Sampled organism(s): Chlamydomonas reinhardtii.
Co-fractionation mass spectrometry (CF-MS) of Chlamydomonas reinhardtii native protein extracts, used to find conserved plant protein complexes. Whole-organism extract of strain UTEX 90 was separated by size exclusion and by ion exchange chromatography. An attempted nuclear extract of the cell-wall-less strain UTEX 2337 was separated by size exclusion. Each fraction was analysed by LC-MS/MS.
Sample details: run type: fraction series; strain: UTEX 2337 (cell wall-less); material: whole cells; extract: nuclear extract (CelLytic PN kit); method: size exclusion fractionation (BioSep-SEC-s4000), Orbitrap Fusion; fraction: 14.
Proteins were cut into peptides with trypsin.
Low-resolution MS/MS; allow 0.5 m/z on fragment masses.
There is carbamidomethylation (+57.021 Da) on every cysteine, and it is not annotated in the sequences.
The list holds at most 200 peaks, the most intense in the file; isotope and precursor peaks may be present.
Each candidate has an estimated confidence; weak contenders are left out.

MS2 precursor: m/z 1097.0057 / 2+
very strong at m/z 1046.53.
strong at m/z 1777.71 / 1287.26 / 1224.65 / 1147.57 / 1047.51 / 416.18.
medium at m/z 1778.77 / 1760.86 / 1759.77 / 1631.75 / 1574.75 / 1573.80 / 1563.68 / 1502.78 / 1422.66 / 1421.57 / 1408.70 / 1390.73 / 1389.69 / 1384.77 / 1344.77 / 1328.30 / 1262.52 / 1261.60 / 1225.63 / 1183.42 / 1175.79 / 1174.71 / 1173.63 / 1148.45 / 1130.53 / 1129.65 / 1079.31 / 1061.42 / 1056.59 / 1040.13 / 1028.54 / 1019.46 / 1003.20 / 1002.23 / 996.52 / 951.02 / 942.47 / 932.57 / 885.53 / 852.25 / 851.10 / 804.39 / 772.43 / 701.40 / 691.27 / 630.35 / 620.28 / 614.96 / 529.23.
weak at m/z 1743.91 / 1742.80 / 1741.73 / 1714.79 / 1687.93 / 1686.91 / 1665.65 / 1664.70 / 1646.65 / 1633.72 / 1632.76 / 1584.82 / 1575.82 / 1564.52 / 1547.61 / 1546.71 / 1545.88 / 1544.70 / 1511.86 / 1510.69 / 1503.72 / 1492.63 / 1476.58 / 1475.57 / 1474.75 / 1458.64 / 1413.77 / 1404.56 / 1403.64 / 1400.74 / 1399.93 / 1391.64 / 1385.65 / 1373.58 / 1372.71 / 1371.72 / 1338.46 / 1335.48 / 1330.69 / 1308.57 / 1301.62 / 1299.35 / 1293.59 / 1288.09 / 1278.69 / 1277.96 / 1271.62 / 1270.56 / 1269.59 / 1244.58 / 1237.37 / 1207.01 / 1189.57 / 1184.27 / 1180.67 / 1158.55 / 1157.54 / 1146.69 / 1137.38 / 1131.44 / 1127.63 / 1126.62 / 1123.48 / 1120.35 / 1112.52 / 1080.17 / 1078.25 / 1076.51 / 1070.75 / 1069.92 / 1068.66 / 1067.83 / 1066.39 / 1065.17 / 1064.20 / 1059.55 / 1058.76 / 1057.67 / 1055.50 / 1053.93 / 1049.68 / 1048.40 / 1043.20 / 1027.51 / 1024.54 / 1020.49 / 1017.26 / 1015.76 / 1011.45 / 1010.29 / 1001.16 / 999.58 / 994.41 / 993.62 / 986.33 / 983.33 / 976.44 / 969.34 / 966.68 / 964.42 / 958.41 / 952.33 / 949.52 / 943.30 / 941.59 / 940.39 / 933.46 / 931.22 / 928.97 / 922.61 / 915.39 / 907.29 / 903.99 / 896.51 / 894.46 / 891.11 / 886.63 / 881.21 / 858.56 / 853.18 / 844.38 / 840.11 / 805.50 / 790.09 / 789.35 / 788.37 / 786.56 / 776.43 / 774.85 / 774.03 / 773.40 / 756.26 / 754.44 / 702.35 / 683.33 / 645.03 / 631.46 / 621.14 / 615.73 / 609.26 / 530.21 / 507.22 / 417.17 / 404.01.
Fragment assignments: 416.18 -> y4, 529.23 -> y5, 630.35 -> y6, 701.40 -> y7, 772.43 -> y8, 885.53 -> y9, 999.58 -> y10, 1056.59 -> y11, 1224.65 -> y13, 1384.77 -> y14, 1544.70 -> y15, 1631.75 -> y16, 1003.20 -> y20²⁺, 1046.53 -> y21²⁺, 969.34 -> b9, 1137.38 -> b11, 1308.57 -> b13, 1421.57 -> b14, 1492.63 -> b15, 1563.68 -> b16, 1664.70 -> b17, 1777.71 -> b18, 683.33 -> y7-H2O, 754.44 -> y8-H2O, 952.33 -> b9-NH3, 1120.35 -> b11-NH3, 1403.64 -> b14-H2O, 1404.56 -> b14-NH3, 1475.57 -> b15-NH3, 1646.65 -> b17-H2O, 1759.77 -> y17 or b18-H2O, 417.17 -> y4 M+1, 530.21 -> y5 M+1, 631.46 -> y6 M+1, 702.35 -> y7 M+1, 773.40 -> y8 M+1, 886.63 -> y9 M+1, 1057.67 -> y11 M+1, 1225.63 -> y13 M+1, 1385.65 -> y14 M+1, 1422.66 -> b14 M+1, 1476.58 -> b15-NH3 M+1, 1545.88 -> y15 M+1, 1564.52 -> b16 M+1, 1632.76 -> y16 M+1, 1665.65 -> b17 M+1, 1778.77 -> b18 M+1
Interpretation: TSGSTQSCCPAGNIAATLPSGR
Est. probability: 0.99
Also possible: -
Modifications: only the fixed ones
Chemical formula: C86H145N29O34S2
Theoretical neutral mass: 2191.9950 Da
Precursor mass error: +0.8 ppm
Cleavages seen: 14 of 21
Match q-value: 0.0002
Source protein: Pherophorin domain-containing protein (CHLRE_07g330750v5, A0A2K3DJV6)
Residues: 763-784
Organism: Chlamydomonas reinhardtii
Residues the ladder does not order: G3-Q6, P10-A11, P19-R22